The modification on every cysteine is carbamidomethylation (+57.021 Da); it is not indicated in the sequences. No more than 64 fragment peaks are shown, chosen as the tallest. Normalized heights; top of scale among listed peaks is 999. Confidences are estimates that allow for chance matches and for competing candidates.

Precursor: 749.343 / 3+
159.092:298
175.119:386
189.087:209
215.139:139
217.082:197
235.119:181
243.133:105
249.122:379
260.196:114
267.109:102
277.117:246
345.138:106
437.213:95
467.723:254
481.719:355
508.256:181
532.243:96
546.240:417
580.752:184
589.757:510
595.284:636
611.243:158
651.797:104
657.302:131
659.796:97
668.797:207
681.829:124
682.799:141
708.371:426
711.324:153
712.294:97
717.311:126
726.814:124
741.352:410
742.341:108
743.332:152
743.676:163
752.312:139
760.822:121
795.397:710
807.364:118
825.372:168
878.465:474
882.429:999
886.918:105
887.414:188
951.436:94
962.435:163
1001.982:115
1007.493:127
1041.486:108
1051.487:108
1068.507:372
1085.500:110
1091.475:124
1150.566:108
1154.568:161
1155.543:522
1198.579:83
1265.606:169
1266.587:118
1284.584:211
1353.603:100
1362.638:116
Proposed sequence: SEQEHTLHESWSSLSAFDR [99%]
Mods: none
Chemical formula: C96H140N28O35
Calculated mass: 2245.0036 Da
Explained intensity: 68%
Backbone bonds with an ion: 16 of 18
Species: Homo sapiens
Neutral mass: 2245.007 Da
Fragment matches:
* 159.092 = W immonium
* 175.119 = y1
* 189.087 = a2
* 215.139 = internal-TL
* 217.082 = b2
* 267.109 = internal-EH
* 345.138 = b3
* 437.213 = y3
* 481.719 = b8(2+)
* 508.256 = y4
* 546.240 = b9(2+)
* 580.752 = b10-H2O(2+)
* 589.757 = b10(2+)
* 595.284 = y5
* 611.243 = b5
* 682.799 = b11(2+)
* 708.371 = y6
* 711.324 = y12(2+)
* 712.294 = b6
* 717.311 = b12-H2O(2+)
* 743.332 = parent-H2O(3+)
* 743.676 = parent-NH3(3+)
* 760.822 = b13-H2O(2+)
* 795.397 = y7
* 807.364 = b7-H2O
* 825.372 = b7
* 882.429 = y8
* 886.918 = y15(2+)
* 887.414 = y15(2+) M+1
* 951.436 = y16(2+)
* 962.435 = b8
* 1051.487 = y9-NH3
* 1068.507 = y9
* 1091.475 = b9
* 1155.543 = y10
* 1266.587 = y11-H2O
* 1284.584 = y11

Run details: Organism(s): Homo sapiens. Sample conditions: strain: LoVo. The proteins were cleaved with trypsin. For these spectra the fragmentation method was HCD.